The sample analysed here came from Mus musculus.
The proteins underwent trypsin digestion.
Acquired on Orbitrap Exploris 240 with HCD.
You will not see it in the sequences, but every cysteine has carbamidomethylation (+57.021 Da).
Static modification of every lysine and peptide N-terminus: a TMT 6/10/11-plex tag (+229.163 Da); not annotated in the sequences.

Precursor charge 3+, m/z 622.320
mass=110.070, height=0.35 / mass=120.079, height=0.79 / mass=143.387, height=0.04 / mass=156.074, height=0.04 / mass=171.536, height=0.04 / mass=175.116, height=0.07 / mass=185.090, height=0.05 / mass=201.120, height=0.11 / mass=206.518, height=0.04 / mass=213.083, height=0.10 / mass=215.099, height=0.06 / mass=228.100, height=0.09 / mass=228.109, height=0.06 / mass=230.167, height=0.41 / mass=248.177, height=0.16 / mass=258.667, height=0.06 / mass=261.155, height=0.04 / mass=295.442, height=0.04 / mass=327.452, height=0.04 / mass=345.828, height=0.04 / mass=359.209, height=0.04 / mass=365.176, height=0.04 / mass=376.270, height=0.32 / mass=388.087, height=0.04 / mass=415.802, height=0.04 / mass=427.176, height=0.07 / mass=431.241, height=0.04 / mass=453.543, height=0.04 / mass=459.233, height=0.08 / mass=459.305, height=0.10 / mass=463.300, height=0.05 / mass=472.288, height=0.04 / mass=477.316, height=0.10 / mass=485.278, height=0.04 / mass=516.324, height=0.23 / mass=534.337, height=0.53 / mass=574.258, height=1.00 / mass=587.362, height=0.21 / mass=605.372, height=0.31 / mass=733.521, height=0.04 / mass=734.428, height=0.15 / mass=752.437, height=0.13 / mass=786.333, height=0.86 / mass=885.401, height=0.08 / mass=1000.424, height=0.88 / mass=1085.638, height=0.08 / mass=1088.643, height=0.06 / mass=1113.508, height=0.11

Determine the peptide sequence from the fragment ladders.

Precursor m/z 622.320 at 3+ works out to 1863.938 Da neutral mass.

y series | from C-terminus | start H2O + H+ (19.018):
y1 376.270: +357.252 = K(+229.16)
y2 477.316: +101.046 = T
y3 534.337: +57.021 = G
y4 605.372: +71.035 = A
y5 752.437: +147.065 = F
Final y -> MH+: 1112.51 = an unassigned stretch

For the b series, read from the N-terminus and start from a proton (1.007):
b2 459.233: +458.226 = a gap that may be D + N, after taking off the terminal +229.16 (this step gives no order)
b3 574.258: +115.025 = D
b5 786.333: +212.075 = a gap that may be D + P (this step gives no order)
b6 885.401: +99.068 = V
b7 1000.424: +115.023 = D
b8 1113.508: +113.084 = L/I

That gives [458.226 Da]D[212.075 Da]VDLFAGTK; these steps do not settle the rest. L stands for leucine or isoleucine, which have the same mass.

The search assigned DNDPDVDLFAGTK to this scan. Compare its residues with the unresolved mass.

The gap of 458.226 is (+229.16)-DN, calculated 458.233.
The gap of 212.075 is PD, calculated 212.080.
The whole peptide comes to 1863.962 Da, against 1863.938 measured.

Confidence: 99%
Peaks accounted for: 574.258 = b3+, 1000.424 = b7+, 786.333 = b5+, 120.079 = F immonium, 534.337 = y3+, 230.167 = whole tag, 376.270 = y1+, 605.372 = y4+, 516.324 = y3-H2O+, 587.362 = y4-H2O+, 734.428 = y5-H2O+, 752.437 = y5+, 1113.508 = b8+, 459.305 = y2-H2O+, 477.316 = y2+, 213.083 = int. DP, 459.233 = b2+, 885.401 = b6+, 427.176 = int. DPDV, 258.667 = y3-H2O++, 215.099 = int. DV, 185.090 = int. DP-CO, 261.155 = int. LF, 431.241 = a2+